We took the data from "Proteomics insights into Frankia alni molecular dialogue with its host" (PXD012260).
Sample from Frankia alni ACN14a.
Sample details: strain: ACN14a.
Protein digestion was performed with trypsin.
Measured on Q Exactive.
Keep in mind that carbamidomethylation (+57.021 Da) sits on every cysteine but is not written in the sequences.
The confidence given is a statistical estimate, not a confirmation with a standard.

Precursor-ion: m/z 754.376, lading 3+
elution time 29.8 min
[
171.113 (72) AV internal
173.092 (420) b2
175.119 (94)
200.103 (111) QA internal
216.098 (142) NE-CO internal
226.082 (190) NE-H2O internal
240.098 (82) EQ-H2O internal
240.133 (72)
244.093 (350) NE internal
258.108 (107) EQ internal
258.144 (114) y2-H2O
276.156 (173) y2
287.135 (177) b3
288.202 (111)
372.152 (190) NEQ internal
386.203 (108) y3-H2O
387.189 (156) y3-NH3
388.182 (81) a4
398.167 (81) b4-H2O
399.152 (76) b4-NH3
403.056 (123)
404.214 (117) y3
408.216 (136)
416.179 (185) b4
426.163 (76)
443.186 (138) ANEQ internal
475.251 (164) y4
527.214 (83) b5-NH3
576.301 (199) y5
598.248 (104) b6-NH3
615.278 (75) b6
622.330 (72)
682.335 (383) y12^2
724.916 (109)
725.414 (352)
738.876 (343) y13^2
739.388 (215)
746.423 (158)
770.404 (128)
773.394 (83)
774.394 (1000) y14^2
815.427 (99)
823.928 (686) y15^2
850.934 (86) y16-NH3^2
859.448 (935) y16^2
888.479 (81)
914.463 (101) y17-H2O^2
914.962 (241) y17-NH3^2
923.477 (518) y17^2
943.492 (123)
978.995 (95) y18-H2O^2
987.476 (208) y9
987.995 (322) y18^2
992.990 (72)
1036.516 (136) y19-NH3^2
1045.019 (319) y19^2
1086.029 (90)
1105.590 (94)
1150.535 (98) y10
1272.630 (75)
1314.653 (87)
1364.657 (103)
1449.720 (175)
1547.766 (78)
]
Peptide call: TANEQAVALGRYPDAQTAQEK [high]
Mods: none
Taxon: Frankia alni
Observed mass: 2260.106 Da